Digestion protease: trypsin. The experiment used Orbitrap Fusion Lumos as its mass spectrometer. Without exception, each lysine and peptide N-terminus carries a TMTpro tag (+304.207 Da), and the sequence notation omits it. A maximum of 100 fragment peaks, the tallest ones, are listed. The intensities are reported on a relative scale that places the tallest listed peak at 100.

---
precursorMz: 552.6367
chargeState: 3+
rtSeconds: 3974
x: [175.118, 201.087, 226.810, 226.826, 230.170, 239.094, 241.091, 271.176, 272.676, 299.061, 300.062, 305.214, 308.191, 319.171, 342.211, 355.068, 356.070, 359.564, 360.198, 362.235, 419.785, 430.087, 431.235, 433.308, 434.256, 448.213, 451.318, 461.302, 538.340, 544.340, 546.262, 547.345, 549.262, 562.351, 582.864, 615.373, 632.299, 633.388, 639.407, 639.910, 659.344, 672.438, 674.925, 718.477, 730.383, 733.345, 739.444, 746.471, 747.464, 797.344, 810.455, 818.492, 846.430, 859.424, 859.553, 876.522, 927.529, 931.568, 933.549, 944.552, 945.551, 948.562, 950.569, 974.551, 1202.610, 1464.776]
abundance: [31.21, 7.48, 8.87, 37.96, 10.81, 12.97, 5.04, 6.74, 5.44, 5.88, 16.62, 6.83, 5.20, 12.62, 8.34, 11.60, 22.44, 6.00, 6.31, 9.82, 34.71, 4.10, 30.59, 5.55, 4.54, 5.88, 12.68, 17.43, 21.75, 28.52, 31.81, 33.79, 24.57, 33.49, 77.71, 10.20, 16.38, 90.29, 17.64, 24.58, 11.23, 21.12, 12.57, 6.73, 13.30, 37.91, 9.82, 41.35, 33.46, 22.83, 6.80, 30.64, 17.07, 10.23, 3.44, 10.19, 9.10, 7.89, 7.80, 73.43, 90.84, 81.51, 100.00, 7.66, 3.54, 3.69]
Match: GVTAIITM[Oxidation]TESGR
Match confidence: 99%
PTMs: oxidation on M8
Calculated monoisotopic mass: 1654.8885 Da
Precursor mass error: -0.1 ppm
Share of listed intensity explained: 29%
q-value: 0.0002
Precursor neutral mass: 1654.888 Da
Fragment matches:
b4 633.39
b5 746.47
y7-64 733.35
b3 562.35
y1 175.12
b3-18 544.34
y5 549.26
y7 797.34
b2 461.30
y8-64 846.43
y6-64 632.30
y3 319.17
b4-18 615.37
b1 362.24
whole tag 305.21
a5 718.48
y4 448.21
a2 433.31
b6 859.55
Likely co-fragmented peptide: TKPASAIAEAIDAGQR, 4+, precursor 552.57. Ions: y3 360.20, y4 431.24, y5 546.26, y6 659.34, y7 730.38, y8 859.42